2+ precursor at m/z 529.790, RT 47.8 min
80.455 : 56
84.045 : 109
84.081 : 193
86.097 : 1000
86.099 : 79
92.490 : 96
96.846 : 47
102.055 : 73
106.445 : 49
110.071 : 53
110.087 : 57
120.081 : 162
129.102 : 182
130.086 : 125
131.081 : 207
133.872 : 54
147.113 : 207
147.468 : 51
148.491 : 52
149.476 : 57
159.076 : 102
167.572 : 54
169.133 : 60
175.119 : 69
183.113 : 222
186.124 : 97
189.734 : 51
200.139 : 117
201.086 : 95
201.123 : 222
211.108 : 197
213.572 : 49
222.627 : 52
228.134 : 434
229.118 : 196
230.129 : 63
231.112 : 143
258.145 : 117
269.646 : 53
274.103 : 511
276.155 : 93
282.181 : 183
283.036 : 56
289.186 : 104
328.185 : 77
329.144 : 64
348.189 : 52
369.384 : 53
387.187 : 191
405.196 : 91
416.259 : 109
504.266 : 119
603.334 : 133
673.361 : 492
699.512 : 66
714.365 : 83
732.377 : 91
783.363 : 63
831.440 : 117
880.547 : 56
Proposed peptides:
1. LNVEVVEEK [almost certain, 99%]
Modifications: none | Formula: C46H79N11O17 | Calculated mass: 1057.5655 Da | Intensity explained: 46% | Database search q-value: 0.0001 | Protein: Vitamin K-dependent gamma-carboxylase (GGCX, A1KXW0) | Measured neutral mass: 1057.565 Da | Order not fixed by the main ion series: L1-N2
Peak labels:
- 84.045: imm(E-H2O)
- 84.081: imm(K-NH3)
- 86.097: imm(L/I)
- 102.055: imm(E)
- 129.102: y1-H2O
- 130.086: y1-NH3
- 147.113: y1
- 200.139: a2
- 211.108: b2-NH3
- 228.134: b2
- 258.145: y2-H2O
- 276.155: y2
- 328.185: int(VEV)
- 387.187: y3-H2O
- 405.196: y3
- 504.266: y4
- 603.334: y5
- 714.365: y6-H2O
- 732.377: y6
- 831.440: y7

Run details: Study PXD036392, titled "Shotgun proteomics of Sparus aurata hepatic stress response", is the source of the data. The sample was taken from Sparus aurata. The sample: material: liver; trial: overcrowding; time: 54 days. Enzyme: trypsin. The instrument was Q Exactive.